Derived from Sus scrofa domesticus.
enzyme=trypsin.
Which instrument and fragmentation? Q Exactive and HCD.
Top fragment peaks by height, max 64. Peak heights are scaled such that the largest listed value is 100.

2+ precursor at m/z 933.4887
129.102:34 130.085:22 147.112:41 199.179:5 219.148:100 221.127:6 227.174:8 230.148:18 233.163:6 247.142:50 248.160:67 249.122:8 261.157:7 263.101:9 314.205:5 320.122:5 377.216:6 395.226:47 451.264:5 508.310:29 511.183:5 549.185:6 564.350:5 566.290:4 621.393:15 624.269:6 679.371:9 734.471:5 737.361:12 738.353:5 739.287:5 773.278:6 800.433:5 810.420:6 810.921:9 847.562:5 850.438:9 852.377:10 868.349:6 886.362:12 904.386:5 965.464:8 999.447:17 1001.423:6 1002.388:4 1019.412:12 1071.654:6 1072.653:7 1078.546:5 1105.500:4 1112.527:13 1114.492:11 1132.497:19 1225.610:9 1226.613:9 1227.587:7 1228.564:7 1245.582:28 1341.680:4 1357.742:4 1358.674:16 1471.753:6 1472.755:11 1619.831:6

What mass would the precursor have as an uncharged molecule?
Evaluating 2 × (m/z − 1.00728) gives 1864.963 Da.

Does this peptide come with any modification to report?
No.

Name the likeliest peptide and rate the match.
FVFDGNDHSLIILFTK (prob. 0.90)

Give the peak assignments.
129.102,y1-H2O
130.085,y1-NH3
147.112,y1
199.179,int LI-CO
219.148,a2
221.127,int FT-CO
227.174,int LI
230.148,y2-H2O
233.163,int LF-CO
247.142,b2
248.160,y2
249.122,int FT
261.157,int LF
263.101,int FD
314.205,int SLI
320.122,int FDG
377.216,y3-H2O
395.226,y3
451.264,int HSLI
508.310,y4
621.393,y5
679.371,y12 2+
734.471,y6
810.420,y14 2+
810.921,y14 2+ 13C
847.562,y7
1002.388,b9-NH3
1019.412,b9
1071.654,y9
1072.653,y9 13C
1114.492,b10-H2O
1132.497,b10
1227.587,b11-H2O
1228.564,b11-NH3
1245.582,b11
1357.742,y12
1358.674,b12
1471.753,b13
1472.755,y13
1619.831,y14

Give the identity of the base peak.
It is a2 at m/z 219.148: the first 2 residues (FV), charge 1+, minus CO.

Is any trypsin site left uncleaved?
Missed cleavages: none.

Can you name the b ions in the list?
b2, b9, b10, b11, b12 and b13.